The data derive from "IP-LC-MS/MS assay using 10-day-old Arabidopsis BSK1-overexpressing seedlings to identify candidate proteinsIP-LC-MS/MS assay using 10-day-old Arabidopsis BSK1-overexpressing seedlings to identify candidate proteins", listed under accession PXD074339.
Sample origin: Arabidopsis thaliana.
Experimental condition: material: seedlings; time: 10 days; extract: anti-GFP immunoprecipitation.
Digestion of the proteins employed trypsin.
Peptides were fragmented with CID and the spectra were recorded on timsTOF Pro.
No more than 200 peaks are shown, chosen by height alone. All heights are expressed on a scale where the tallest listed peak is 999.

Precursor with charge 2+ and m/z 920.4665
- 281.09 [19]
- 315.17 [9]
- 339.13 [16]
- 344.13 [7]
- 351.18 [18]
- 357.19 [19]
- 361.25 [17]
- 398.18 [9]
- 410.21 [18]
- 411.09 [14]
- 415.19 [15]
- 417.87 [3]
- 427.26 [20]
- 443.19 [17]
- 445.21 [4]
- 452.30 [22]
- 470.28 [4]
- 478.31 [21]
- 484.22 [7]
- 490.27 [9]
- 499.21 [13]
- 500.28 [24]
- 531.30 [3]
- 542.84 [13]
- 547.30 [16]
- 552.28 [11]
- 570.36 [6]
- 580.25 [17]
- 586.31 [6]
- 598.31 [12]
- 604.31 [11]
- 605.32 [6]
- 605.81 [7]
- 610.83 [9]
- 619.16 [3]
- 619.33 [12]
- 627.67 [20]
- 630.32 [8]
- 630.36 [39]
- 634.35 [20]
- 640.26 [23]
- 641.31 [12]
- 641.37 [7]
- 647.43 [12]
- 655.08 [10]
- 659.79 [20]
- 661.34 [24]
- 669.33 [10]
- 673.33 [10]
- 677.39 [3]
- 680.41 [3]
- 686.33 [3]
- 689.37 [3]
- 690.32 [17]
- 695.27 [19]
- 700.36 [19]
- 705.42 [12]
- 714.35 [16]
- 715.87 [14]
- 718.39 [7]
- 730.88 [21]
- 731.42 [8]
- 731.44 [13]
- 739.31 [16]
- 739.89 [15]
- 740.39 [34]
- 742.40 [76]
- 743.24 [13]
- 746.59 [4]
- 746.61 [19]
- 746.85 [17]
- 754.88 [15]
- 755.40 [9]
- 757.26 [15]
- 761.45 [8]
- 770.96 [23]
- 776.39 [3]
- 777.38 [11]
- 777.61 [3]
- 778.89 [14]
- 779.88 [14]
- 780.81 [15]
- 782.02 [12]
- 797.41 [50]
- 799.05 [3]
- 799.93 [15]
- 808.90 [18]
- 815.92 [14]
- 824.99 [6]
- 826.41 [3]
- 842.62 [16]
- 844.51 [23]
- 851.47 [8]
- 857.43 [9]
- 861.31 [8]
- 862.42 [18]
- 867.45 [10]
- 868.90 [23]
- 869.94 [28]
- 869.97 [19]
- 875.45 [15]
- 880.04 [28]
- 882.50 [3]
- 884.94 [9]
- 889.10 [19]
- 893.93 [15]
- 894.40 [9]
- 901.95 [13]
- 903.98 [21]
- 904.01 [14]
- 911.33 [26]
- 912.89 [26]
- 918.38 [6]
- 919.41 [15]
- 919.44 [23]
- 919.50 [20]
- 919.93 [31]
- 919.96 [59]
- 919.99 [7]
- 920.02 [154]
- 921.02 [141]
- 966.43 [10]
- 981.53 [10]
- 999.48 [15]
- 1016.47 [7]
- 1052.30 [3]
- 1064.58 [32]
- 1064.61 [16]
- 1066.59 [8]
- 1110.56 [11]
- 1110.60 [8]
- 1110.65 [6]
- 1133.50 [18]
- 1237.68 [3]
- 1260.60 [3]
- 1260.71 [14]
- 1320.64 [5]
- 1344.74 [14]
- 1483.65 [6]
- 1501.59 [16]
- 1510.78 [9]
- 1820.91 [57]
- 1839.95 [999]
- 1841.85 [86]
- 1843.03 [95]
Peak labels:
mz,ion
531.30,y4
630.36,y5
731.42,y6
844.51,y7
1064.58,y9
739.89,y13++
797.41,y14++
490.27,b4
604.31,b5
661.34,b6
730.88,y13-H2O++
862.42,y15-NH3++
586.31,b5-H2O
605.32,b5 M+1
Call: VFDKNGDGYITVNELR
Probability correct: 90%
Molecular formula: C81H126N22O27; Monoisotopic mass: 1838.9163 Da; Explained intensity: 8%; Bonds covered: 10 of 15; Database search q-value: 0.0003; Precursor neutral mass: 1838.918 Da; Stretches of unproven order: V1-F2, G8-Y9, N13-R16